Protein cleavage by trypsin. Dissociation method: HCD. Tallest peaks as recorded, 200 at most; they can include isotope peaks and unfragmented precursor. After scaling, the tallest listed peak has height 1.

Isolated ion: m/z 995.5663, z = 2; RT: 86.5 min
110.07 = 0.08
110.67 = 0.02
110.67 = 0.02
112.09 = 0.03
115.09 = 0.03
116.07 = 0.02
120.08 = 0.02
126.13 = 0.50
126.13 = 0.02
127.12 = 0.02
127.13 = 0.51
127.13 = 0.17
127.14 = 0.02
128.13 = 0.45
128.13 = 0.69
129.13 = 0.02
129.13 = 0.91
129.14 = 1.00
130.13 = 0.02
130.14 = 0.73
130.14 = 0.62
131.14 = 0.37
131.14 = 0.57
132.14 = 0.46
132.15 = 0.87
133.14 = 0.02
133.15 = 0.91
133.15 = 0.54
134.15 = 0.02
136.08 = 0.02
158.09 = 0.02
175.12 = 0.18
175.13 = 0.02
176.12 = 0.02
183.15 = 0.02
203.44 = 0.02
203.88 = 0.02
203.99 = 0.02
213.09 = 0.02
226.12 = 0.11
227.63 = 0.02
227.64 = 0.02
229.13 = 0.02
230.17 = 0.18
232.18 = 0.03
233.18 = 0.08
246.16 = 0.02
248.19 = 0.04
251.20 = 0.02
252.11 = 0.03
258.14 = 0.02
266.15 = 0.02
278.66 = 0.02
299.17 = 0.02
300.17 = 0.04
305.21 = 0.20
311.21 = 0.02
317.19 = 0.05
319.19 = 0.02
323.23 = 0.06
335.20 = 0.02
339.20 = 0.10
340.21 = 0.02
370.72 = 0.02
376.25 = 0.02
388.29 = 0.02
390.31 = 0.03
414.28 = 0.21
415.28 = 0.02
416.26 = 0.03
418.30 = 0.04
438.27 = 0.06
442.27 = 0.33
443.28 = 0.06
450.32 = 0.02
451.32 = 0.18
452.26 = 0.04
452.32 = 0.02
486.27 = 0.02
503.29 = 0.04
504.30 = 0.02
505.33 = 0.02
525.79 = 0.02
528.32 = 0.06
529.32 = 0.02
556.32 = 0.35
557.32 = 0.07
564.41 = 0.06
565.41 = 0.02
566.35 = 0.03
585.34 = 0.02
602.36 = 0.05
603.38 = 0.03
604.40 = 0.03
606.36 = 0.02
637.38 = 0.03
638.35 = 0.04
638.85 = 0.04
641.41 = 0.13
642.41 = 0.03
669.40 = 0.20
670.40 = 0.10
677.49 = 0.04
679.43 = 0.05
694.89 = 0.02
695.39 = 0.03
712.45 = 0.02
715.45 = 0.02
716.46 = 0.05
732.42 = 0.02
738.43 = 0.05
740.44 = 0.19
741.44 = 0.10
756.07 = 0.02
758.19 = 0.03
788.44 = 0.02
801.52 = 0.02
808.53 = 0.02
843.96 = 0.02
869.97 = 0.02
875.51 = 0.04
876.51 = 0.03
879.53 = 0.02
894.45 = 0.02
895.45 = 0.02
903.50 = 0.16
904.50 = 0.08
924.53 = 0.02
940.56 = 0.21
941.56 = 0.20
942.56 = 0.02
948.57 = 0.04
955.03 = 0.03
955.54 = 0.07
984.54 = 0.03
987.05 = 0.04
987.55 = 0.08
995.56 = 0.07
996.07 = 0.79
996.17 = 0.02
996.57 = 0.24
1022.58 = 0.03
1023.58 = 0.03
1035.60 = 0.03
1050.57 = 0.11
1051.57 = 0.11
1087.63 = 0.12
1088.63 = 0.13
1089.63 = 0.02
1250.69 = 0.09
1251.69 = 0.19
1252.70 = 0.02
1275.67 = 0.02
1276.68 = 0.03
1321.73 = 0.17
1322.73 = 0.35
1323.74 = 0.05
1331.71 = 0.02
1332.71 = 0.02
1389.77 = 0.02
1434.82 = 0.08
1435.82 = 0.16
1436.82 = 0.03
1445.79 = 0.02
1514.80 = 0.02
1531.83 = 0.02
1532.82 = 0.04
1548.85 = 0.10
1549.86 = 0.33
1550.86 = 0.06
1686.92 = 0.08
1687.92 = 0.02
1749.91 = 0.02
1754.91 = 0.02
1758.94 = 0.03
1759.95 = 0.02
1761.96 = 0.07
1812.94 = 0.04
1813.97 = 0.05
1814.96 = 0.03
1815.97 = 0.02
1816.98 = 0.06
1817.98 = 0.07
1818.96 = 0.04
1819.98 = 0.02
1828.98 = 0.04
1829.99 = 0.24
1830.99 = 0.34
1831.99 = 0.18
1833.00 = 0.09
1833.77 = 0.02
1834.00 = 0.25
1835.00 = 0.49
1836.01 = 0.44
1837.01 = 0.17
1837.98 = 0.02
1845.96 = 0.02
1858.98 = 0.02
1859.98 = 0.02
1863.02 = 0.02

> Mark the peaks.
ion	m/z
y1 +R	175.12
y2 +A	246.16
y3 +A	317.19
y4 +V	416.26
y5 +S	503.29
y6 +V	602.36
y7 +I	715.45
y9 +PQ	940.56
y10 +F	1087.63
y11 +Y	1250.69
y12 +A	1321.73
y13 +I	1434.82
y14 +N	1548.85
b1 +(+304.21)-H	442.27
b2 +N	556.32
b3 +I	669.40
b4 +A	740.44
b5 +Y	903.50
b6 +F	1050.57
b8^2 +PQ	638.35
b9^2 +I	694.89
y1-NH3	158.09
y2-NH3	229.13
y3-NH3	300.17
y5-NH3	486.27
y6-NH3	585.34
y14-NH3	1531.83
a1	414.28
a2	528.32
a3	641.41
a4	712.45
a5	875.51
a6	1022.58
prec-NH3^2	987.05
internal SVA	258.14
internal NIA	299.17
internal PQI	339.20
internal PQIV	438.27
imm. H	110.07
imm. R-NH3	112.09
imm. F	120.08
imm. Y	136.08
cleaved tag	305.21
reporter	126.13
reporter	126.13
reporter	127.12
reporter	127.13
reporter	127.13
reporter	127.14
reporter	128.13
reporter	128.13
reporter	129.13
reporter	129.13
reporter	129.14
reporter	130.13
reporter	130.14
reporter	130.14
reporter	131.14
reporter	131.14
reporter	132.14
reporter	132.15
reporter	133.14
reporter	133.15
reporter	133.15
reporter	134.15
y1 isotope	176.12
internal PQI isotope	340.21
a1 isotope	415.28
b1 isotope	443.28
y5 isotope	504.30
a2 isotope	529.32
b2 isotope	557.32
b8^2 isotope	638.85
a3 isotope	642.41
b3 isotope	670.40
b9^2 isotope	695.39
b4 isotope	741.44
a5 isotope	876.51
b5 isotope	904.50
y9 isotope	941.56
y9 2nd isotope	942.56
prec-NH3^2 isotope	987.55
a6 isotope	1023.58
b6 isotope	1051.57
y10 isotope	1088.63
y10 2nd isotope	1089.63

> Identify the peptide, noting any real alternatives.
(+304.21)-HNIAYFPQIVSVAAR
Chance of being right: 0.99
Could also be: none in contention